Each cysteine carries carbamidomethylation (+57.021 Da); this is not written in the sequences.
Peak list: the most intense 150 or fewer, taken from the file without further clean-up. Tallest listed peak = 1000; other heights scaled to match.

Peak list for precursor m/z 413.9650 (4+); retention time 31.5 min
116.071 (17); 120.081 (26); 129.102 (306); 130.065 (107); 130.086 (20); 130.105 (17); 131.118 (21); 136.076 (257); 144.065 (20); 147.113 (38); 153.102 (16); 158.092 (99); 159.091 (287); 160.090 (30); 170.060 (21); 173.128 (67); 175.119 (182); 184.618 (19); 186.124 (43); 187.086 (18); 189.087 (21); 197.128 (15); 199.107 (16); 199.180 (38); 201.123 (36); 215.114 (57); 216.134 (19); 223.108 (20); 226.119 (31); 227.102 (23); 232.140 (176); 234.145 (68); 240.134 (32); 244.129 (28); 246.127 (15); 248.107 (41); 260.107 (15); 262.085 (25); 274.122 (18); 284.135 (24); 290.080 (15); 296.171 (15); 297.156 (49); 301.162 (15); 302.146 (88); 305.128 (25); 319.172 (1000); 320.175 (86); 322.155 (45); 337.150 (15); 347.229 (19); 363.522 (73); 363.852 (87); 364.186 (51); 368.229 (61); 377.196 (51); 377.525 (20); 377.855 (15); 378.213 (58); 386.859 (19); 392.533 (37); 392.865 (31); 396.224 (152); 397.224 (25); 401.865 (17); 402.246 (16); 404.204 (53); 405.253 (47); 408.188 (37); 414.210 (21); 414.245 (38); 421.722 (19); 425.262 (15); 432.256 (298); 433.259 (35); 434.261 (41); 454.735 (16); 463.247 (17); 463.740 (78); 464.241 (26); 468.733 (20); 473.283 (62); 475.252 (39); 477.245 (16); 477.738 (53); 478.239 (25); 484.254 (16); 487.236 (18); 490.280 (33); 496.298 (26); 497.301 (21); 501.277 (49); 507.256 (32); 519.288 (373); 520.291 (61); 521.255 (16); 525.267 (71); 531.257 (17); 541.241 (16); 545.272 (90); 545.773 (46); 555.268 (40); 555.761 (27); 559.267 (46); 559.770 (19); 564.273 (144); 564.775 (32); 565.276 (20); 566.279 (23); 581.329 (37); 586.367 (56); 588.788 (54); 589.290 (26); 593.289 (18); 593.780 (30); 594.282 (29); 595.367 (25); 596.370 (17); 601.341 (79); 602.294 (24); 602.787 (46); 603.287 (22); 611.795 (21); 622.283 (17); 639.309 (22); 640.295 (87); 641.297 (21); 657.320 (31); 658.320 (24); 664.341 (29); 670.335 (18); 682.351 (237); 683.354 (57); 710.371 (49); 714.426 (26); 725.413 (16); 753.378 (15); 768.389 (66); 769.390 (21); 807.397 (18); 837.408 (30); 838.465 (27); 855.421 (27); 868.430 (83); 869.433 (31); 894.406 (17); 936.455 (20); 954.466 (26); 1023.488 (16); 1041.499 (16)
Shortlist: {"QGKVEDKWYSLSGR": "99%"}
Mods: none
Monoisotopic mass: 1651.8318 Da
Error: -0.6 ppm
Intensity explained: 58%
Bond coverage: 9 of 13
Protein match: Toll-interacting protein (TOLLIP, Q9H0E2)
Location: 144-157
Protein's organism: Homo sapiens
Fragment assignments:
| m/z | ion |
|---|---|
| 175.119 | y1 +R |
| 232.140 | y2 +G |
| 319.172 | y3 +S |
| 160.090 | y3²⁺ |
| 432.256 | y4 +L |
| 519.288 | y5 +S |
| 682.351 | y6 +Y |
| 868.430 | y7 +W |
| 670.335 | y11²⁺ |
| 657.320 | b6 |
| 215.114 | y2-NH3 |
| 301.162 | y3-H2O |
| 302.146 | y3-NH3 |
| 414.245 | y4-H2O |
| 501.277 | y5-H2O |
| 664.341 | y6-H2O |
| 611.795 | y10-H2O²⁺ |
| 296.171 | b3-H2O |
| 297.156 | b3-NH3 |
| 396.224 | b4-NH3 |
| 525.267 | b5-NH3 |
| 639.309 | b6-H2O |
| 640.295 | b6-NH3 |
| 768.389 | b7-NH3 |
| 954.466 | b8-NH3 |
| 477.245 | b8-H2O²⁺ |
| 477.738 | b8-NH3²⁺ |
| 559.267 | b9-NH3²⁺ |
| 602.294 | b10-H2O²⁺ |
| 602.787 | b10-NH3²⁺ |
| 158.092 | a2 |
| 173.128 | internal-SL-CO |
| 186.124 | internal-GK |
| 201.123 | internal-SL |
| 216.134 | internal-DK-CO |
| 244.129 | internal-DK |
| 364.186 | internal-YSL |
| 565.276 | internal-KWYS |
| 136.076 | Y immonium |
| 159.091 | W immonium |
| 320.175 | y3 13C |
| 397.224 | b4-NH3 13C |
| 433.259 | y4 13C |
| 478.239 | b8-NH3²⁺ 13C |
| 520.291 | y5 13C |
| 559.770 | b9-NH3²⁺ 13C |
| 603.287 | b10-NH3²⁺ 13C |
| 641.297 | b6-NH3 13C |
| 658.320 | b6 13C |
| 683.354 | y6 13C |
| 769.390 | b7-NH3 13C |
| 869.433 | y7 13C |

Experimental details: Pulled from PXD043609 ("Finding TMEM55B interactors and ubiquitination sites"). Material from Homo sapiens was analysed. Sample conditions: strain: U2OS; material: cells; genotype: overexpression of TMEM55B-GFP; extract: GFP immunoprecipitation, gel bands. Proteins were digested with trypsin. Data were collected with HCD fragmentation on Orbitrap Fusion Lumos.